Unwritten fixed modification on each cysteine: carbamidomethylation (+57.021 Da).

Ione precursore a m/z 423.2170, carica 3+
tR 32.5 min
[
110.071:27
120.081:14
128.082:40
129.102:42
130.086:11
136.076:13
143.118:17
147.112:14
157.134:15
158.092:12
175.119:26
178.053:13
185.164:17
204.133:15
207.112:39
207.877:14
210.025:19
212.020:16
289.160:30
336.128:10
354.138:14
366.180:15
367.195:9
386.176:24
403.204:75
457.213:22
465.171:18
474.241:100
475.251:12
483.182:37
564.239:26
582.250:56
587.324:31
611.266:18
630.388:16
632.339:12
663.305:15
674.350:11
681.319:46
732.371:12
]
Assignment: ESHEVVLANGGR
Assignment confidence: 0.99
Modifications: none; Theoretical neutral mass: 1266.6317 Da; Bond coverage: 8 of 11; Neutral mass: 1266.629 Da
Identified fragments: immonium H 110.071, y1-NH3 158.092, y1 175.119, y3 289.160, b3-H2O 336.128, b3 354.138, y4-NH3 386.176, y4 403.204, y5-NH3 457.213, b4-H2O 465.171, y5 474.241, b4 483.182, b5-H2O 564.239, b5 582.250, y6 587.324, b6-H2O 663.305, b6 681.319

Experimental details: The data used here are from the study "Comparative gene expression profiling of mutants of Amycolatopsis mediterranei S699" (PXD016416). Sampled organism(s): Amycolatopsis mediterranei S699. Sample conditions: material: cells. The protease used was trypsin. The spectra were recorded on Q Exactive.